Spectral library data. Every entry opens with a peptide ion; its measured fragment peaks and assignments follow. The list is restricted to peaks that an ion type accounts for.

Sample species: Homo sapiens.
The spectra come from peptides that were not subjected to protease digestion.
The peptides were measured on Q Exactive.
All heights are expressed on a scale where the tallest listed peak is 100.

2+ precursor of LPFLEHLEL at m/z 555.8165
BEGIN PEAKS
• '132.10','19.5' y1
• '183.15','26.1' a2
• '211.14','23.4' b2
• '243.13','45.8' y2-H2O
• '358.21','10.2' b3
• '369.20','22.1' b6(2+)
• '380.19','20.6' internal-LEH
• '490.26','10.7' b8(2+)
• '493.28','11.6' y4-H2O
• '511.29','18.6' y4
• '600.34','9.4' b5
• '622.32','26.6' y5-H2O
• '624.32','50.5' internal-PFLEH
• '640.34','40.9' y5
• '709.40','24.9' a6
• '737.40','50.5' b6
• '753.42','42.5' y6
• '882.46','10.3' y7-H2O
• '900.48','74.6' y7
• '997.54','100.0' y8
END PEAKS
ID confidence: firm

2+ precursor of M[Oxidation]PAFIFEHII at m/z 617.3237
BEGIN PEAKS
• '132.10','42.2' y1
• '181.10','49.2' b2-CH4SO
• '245.10','79.6' b2
• '245.19','38.3' y2
• '252.13','24.8' b3-CH4SO
• '316.13','42.6' b3
• '382.24','47.5' y3
• '414.18','58.7' internal-FEH
• '486.23','23.0' b8-H2O(2+)
• '495.23','56.4' b8(2+)
• '527.26','63.6' internal-IFEH
• '640.35','34.3' y5-H2O
• '658.36','64.7' y5
• '659.35','27.3' b6-CH4SO
• '788.40','100.0' b7-CH4SO
• '834.39','33.4' b7-H2O
• '852.40','93.9' b7
• '918.51','35.7' y7
• '1086.60','38.1' y9
END PEAKS
ID confidence: firm

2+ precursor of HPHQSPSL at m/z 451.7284
BEGIN PEAKS
• '132.10','12.9' y1
• '157.10','17.0' internal-SP-CO
• '167.08','7.1' internal-SP-H2O
• '185.09','26.3' internal-SP
• '219.13','10.5' y2
• '235.12','77.7' b2
• '250.62','11.1' b4(2+)
• '266.13','22.1' internal-HQ
• '285.13','26.0' b5-H2O(2+)
• '294.14','41.5' b5(2+)
• '316.19','56.6' y3
• '334.15','5.1' b6-NH3(2+)
• '335.14','12.1' internal-HQS-H2O
• '353.16','37.9' internal-HQS
• '354.17','100.0' b3-H2O
• '363.18','13.0' internal-PHQ
• '372.18','14.3' b3
• '377.67','3.7' b7-NH3(2+)
• '386.18','15.0' b7(2+)
• '403.22','13.7' y4
• '482.23','15.7' b4-H2O
• '500.24','16.2' b4
• '569.26','81.2' b5-H2O
• '587.27','73.6' b5
• '666.30','14.4' b6-H2O
• '684.32','26.7' b6
• '753.34','69.2' b7-H2O
• '765.38','23.3' y7
• '771.35','20.8' b7
END PEAKS
ID confidence: firm

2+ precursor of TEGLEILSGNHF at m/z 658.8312
BEGIN PEAKS
• '120.08','21.4' imm. F
• '143.12','5.4' internal-GL-CO
• '166.09','5.4' y1
• '171.11','8.8' internal-GL
• '187.07','7.9' internal-EG
• '203.10','42.9' a2
• '213.09','8.6' b2-H2O
• '215.14','5.4' internal-LE-CO
• '231.10','38.9' b2
• '243.13','5.4' internal-LE
• '270.11','5.7' b3-H2O
• '288.12','46.0' b3
• '300.15','8.4' internal-EGL
• '303.14','20.0' y2
• '373.21','17.5' a4
• '401.20','5.3' b4
• '413.24','6.3' internal-GLEI
• '457.18','5.4' y4-NH3
• '474.21','10.2' y4
• '512.24','9.6' b5-H2O
• '561.24','55.8' y5
• '625.31','9.1' b6-H2O
• '656.31','5.6' y6-H2O
• '674.32','66.9' y6
• '787.41','59.3' y7
• '898.44','15.5' y8-H2O
• '916.45','53.9' y8
• '1029.52','7.5' y9
• '1069.53','10.5' y10-NH3
• '1086.56','100.0' y10
END PEAKS
ID confidence: firm

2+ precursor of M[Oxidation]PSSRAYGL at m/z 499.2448
BEGIN PEAKS
• '132.10','10.2' y1
• '136.08','10.0' imm. Y
• '181.10','14.3' b2-CH4SO
• '189.12','14.0' y2
• '217.10','4.7' a2
• '245.09','10.0' b2
• '416.73','3.7' y8-H2O(2+)
• '433.70','2.3' b8(2+)
• '579.33','3.0' y5
• '646.30','3.3' b6
• '662.33','1.7' internal-PSSRAY
• '666.36','23.3' y6
• '735.38','14.6' y7-H2O
• '745.36','2.0' b7-CH4SO
• '753.39','64.9' y7
• '781.37','2.0' a7
• '802.38','7.2' b8-CH4SO
• '809.36','4.6' b7
• '832.44','5.3' y8-H2O
• '833.42','1.8' y8-NH3
• '849.36','1.7' b8-NH3
• '850.44','100.0' y8
• '866.38','3.3' b8
END PEAKS
ID confidence: firm